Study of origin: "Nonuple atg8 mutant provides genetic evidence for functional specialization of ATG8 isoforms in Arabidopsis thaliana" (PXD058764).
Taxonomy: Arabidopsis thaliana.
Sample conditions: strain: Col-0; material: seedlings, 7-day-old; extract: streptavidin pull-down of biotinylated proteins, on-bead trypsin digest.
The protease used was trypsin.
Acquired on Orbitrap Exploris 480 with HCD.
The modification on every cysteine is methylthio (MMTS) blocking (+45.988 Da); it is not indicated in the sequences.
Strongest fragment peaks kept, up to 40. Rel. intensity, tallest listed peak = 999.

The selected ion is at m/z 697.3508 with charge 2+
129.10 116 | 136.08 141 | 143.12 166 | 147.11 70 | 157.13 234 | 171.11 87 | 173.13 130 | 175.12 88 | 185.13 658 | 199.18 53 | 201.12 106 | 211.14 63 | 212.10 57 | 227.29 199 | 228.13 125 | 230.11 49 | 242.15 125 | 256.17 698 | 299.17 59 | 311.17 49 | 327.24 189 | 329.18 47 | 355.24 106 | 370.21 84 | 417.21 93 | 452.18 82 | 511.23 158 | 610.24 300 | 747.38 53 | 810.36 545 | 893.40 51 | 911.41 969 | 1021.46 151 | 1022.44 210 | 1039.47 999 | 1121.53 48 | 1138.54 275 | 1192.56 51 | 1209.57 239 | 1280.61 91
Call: IAAVQTLSGTGACR, 0.99
Calculated mass: 1392.6854 Da; Intensity explained: 89%; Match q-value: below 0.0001; Stretches of unproven order: L7-S8, G9-T10, G11-C13
Matched peaks:
m/z 175.12: y1
m/z 452.18: y4
m/z 610.24: y6
m/z 810.36: y8
m/z 911.41: y9
m/z 1039.47: y10
m/z 1138.54: y11
m/z 1209.57: y12
m/z 1280.61: y13
m/z 185.13: b2
m/z 256.17: b3
m/z 355.24: b4
m/z 893.40: y9-H2O
m/z 1021.46: y10-H2O
m/z 1022.44: y10-NH3
m/z 511.23: y10-H2O++
m/z 157.13: a2
m/z 327.24: a4
m/z 143.12: AV-CO internal
m/z 171.11: AV internal
m/z 173.13: LS-CO internal
m/z 201.12: LS internal
m/z 212.10: QT-H2O internal
m/z 228.13: VQ internal
m/z 230.11: QT internal
m/z 242.15: AAV internal
m/z 299.17: AVQ internal
m/z 311.17: VQT-H2O internal
m/z 329.18: VQT internal
m/z 370.21: AAVQ internal